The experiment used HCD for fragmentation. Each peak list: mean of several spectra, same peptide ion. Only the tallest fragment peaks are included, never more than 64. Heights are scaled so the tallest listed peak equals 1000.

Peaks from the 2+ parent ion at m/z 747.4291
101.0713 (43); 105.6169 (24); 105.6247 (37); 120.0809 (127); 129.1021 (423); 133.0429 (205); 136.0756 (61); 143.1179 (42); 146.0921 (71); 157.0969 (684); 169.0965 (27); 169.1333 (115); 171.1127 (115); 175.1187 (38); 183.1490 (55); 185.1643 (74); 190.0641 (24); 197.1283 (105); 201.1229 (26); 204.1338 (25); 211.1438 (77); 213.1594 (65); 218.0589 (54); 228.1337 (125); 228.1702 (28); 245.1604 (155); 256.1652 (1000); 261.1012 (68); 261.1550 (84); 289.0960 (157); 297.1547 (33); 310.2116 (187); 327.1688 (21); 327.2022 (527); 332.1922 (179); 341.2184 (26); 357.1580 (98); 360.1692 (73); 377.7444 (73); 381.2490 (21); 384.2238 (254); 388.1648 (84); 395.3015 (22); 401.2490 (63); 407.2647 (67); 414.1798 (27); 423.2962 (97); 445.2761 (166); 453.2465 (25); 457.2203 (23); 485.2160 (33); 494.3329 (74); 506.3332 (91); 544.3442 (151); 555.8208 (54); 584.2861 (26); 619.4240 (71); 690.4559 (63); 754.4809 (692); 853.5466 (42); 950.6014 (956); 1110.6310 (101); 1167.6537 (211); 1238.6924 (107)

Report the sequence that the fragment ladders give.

Precursor m/z 747.4291, charge 2+, neutral mass 1492.844 Da.

y-ion series, C-terminus onward, starting at 19.018 (water plus a proton):
y2 204.1338: +185.1160 = a gap consistent with G + K
y3 261.1550: +57.0212 = G
y4 332.1922: +71.0372 = A
y5 445.2761: +113.0839 = L/I
y6 544.3442: +99.0681 = V
y8 754.4809: +210.1367 = a gap consistent with L/I + P
y9 853.5466: +99.0657 = V
y10 950.6014: +97.0548 = P
y? 1110.6310: +160.0296 = a gap consistent with C + G
y? 1167.6537: +57.0227 = G
y? 1238.6924: +71.0387 = A
How far from the last y ion to MH+? 255.16 = a gap consistent with R + V

For the b series, read from the N-terminus and start from a proton (1.007):
b? 157.0969: +156.0896 = a gap consistent with R, or G + V
b? 256.1652: +99.0683 = V
b? 327.2022: +71.0370 = A
b? 384.2238: +57.0216 = G

These singly charged ions give only part of the sequence: <gap 156.0896>VAG<gap 160.0296>PV<gap 210.1367>VLAG<gap 185.1160>. L = Leu or Ile.

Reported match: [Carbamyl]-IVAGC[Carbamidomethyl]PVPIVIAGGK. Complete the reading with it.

156.0896: [Carbamyl]-I, 156.090 by calculation
160.0296: C[Carbamidomethyl], 160.031 by calculation
210.1367: PI, 210.137 by calculation
185.1160: GK, 185.116 by calculation
Whole peptide: calculated 1492.844 Da, measured 1492.844.

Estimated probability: 0.99
Assigned peaks:
- 204.1338: y2
- 261.1550: y3
- 332.1922: y4
- 445.2761: y5
- 544.3442: y6
- 754.4809: y8
- 377.7444: y8++
- 853.5466: y9
- 950.6014: y10
- 1110.6310: y11
- 555.8208: y11++
- 1167.6537: y12
- 1238.6924: y13
- 157.0969: b1
- 256.1652: b2
- 327.2022: b3
- 384.2238: b4
- 129.1021: a1
- 228.1702: a2
- 143.1179: int. VA-CO
- 169.1333: int. PV-CO
- 171.1127: int. VA
- 183.1490: int. PI-CO
- 185.1643: int. IV-CO
- 190.0641: int. GC[Carbamidomethyl]-CO
- 197.1283: int. PV
- 211.1438: int. PI
- 213.1594: int. IV
- 218.0589: int. GC[Carbamidomethyl]
- 228.1337: int. VAG
- 289.0960: int. AGC[Carbamidomethyl]
- 310.2116: int. VPI
- 341.2184: int. VIAG
- 357.1580: int. C[Carbamidomethyl]PV
- 388.1648: int. VAGC[Carbamidomethyl]
- 407.2647: int. PVPI
- 414.1798: int. GC[Carbamidomethyl]PV
- 423.2962: int. PIVI
- 494.3329: int. PIVIA
- 506.3332: int. PVPIV
- 619.4240: int. PVPIVI
- 133.0429: C(cam) immonium